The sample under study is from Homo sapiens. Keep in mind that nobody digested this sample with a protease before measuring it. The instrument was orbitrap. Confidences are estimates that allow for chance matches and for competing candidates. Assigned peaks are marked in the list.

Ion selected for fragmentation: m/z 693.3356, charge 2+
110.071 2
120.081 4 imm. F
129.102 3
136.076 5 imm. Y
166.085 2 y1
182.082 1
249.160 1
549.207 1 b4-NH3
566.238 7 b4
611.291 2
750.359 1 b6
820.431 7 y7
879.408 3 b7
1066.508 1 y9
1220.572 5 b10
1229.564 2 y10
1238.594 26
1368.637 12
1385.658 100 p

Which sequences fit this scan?
RYMDLAENARF (very high)